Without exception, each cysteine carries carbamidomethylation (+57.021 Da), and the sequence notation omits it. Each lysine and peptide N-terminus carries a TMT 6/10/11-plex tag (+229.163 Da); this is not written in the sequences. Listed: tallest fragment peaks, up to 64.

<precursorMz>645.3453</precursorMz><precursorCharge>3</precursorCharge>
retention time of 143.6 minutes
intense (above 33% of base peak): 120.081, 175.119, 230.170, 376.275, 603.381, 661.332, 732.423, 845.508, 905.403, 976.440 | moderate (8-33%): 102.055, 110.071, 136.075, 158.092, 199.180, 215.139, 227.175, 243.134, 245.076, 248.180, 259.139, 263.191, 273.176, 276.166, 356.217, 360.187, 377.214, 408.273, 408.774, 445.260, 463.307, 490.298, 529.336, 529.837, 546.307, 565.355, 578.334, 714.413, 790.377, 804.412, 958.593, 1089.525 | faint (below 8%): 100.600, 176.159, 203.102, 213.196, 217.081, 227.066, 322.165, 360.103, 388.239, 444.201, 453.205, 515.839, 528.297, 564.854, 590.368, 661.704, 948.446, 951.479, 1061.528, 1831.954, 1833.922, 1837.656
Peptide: GTGTDEDALIEILTTR (99%)
Modifications: only the fixed ones; Molecular formula: C79[13C]4H141N20[15N]O31; Monoisotopic mass: 1933.0207 Da; Precursor error: -3.4 ppm; Explained intensity: 68%; Cleavages seen: 14 of 15; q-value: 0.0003; Stretches of unproven order: G1-T2
Peak assignments:
ion	m/z
imm E	102.055
y1-NH3	158.092
y1	175.119
internal-LI-CO	199.180
internal-TT	203.102
internal-LT	215.139
internal-TD	217.081
internal-DE-H2O	227.066
internal-LI	227.175
tag ion	230.170
internal-IE	243.134
internal-DE	245.076
y2-NH3	259.139
y2	276.166
internal-LIE	356.217
internal-DED	360.103
y3-NH3	360.187
y3	377.214
b2	388.239
b3	445.260
y4	490.298
b4-H2O	528.297
b4	546.307
y5	603.381
b5	661.332
y6-H2O	714.413
y6	732.423
b6	790.377
y7	845.508
b7	905.403
a8	948.446
y8	958.593
b8	976.440
a9	1061.528
b9	1089.525

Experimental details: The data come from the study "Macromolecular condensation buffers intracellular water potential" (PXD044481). The biological source of the sample is Mus musculus. Experimental condition: material: primary lung fibroblasts; tmt channels: control, hypoosmotic, hyperosmotic, low temperature, high temperature (duplicates) mixed in one run. The digesting enzyme was trypsin. MS instrument: Q Exactive | fragmentation: HCD.